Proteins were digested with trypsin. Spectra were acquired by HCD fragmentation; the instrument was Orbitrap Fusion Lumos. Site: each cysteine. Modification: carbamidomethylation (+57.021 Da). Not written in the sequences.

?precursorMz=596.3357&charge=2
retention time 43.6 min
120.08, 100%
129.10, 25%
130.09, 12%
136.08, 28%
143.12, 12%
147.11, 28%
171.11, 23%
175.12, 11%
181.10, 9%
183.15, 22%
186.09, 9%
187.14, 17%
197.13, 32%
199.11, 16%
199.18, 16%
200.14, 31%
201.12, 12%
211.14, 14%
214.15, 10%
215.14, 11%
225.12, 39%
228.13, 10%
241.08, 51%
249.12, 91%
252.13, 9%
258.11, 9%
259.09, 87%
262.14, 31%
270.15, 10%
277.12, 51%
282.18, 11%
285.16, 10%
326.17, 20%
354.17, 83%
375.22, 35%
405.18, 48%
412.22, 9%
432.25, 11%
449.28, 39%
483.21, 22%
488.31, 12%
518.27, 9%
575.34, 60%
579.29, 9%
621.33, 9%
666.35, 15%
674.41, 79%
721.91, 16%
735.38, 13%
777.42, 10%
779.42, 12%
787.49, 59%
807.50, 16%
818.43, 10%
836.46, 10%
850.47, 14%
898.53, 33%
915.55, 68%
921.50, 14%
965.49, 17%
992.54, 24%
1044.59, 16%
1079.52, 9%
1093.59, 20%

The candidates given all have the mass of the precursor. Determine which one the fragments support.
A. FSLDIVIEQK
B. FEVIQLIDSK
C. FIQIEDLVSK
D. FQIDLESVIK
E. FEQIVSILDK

Answer: E

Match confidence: 99%
Interpreted peaks:
Imm-F 120.08
y1-H2O 129.10
y1-NH3 130.09
y1 147.11
SI internal 201.12
a2 249.12
EQ internal 258.11
y2 262.14
b2 277.12
y3 375.22
b3 405.18
y8-H2O(2+) 449.28
y4 488.31
y5 575.34
y6 674.41
y7 787.49
y8-NH3 898.53
y8 915.55
y9 1044.59